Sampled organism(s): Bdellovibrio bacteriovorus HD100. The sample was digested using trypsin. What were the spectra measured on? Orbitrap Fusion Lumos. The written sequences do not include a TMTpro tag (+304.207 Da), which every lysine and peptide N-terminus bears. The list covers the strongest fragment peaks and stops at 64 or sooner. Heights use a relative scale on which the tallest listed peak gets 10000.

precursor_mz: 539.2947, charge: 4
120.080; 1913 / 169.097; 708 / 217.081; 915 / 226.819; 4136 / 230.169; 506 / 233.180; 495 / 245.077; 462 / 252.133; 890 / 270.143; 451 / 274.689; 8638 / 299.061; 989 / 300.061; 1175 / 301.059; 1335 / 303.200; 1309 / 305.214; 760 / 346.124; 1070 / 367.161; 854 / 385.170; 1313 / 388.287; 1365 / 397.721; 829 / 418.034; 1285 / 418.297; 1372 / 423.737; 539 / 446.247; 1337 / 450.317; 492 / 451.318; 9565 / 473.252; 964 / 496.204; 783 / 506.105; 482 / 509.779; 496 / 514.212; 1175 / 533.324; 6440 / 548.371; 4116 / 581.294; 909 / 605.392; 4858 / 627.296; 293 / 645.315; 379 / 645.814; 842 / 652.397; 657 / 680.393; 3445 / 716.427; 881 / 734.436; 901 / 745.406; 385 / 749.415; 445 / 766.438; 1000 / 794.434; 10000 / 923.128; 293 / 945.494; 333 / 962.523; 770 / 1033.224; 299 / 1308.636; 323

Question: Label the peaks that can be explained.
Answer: 451.318 -> y1 +K, 548.371 -> y2 +P, 274.689 -> y2(2+), 605.392 -> y3 +G, 303.200 -> y3(2+), 734.436 -> y4 +E, 418.297 -> b1 +L, 533.324 -> b2 +D, 680.393 -> b3 +F, 794.434 -> b4 +N, 962.523 -> b6 +PA, 716.427 -> y4-18, 945.494 -> b6-17, 652.397 -> a3, 766.438 -> a4, 169.097 -> PA internal, 217.081 -> TD internal, 245.077 -> DE internal, 252.133 -> PAT-18 internal, 270.143 -> PAT internal, 346.124 -> TDE internal, 385.170 -> PATD internal, 514.212 -> PATDE internal, 627.296 -> PATDEL internal, 120.080 -> immonium F, 305.214 -> intact tag

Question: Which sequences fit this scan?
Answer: LDFNPATDELEGPK
Match probability: 0.99
Alternatives: none

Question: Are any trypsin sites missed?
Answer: None present.

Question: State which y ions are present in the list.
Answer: y1, y2, y3 and y4.

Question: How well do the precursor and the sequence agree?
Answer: Calculated m/z: 539.2948; error: -0.2 ppm.

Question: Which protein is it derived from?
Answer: Aconitate hydratase A (leuC, Q6MJJ3), residues 482 to 495.